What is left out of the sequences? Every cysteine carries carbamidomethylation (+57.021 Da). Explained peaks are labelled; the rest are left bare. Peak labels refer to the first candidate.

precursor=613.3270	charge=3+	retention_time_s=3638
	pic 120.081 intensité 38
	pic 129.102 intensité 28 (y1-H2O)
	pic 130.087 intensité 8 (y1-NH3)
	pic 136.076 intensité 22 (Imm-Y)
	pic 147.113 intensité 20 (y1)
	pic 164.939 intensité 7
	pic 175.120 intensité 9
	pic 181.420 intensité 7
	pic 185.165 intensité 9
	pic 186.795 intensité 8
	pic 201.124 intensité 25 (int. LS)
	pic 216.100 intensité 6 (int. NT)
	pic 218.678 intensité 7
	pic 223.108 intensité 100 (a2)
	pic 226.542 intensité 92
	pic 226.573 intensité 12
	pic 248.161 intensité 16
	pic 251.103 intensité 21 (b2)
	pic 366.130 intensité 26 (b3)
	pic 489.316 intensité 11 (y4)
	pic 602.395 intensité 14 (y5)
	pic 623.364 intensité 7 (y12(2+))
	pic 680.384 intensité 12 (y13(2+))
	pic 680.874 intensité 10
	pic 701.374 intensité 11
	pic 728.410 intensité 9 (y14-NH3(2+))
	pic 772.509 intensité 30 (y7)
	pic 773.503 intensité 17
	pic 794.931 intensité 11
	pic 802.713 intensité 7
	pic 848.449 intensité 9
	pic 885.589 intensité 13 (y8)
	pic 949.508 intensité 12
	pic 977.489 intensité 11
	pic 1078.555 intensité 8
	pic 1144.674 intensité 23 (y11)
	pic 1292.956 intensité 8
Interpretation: SYDINTGSDIGLLSVRK (prob. 99%)
Mods: none; Elemental formula: C79H132N22O28; Theoretical neutral mass: 1836.9581 Da; Error: +0.6 ppm; Intensity explained: 55%; Bonds covered: 10 of 16; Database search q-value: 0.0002

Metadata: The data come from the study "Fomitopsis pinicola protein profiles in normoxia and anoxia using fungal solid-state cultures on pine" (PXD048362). Species of origin: Fomitopsis pinicola. Proteins were subjected to digestion with trypsin. Mass spectrometer: Orbitrap Exploris 480.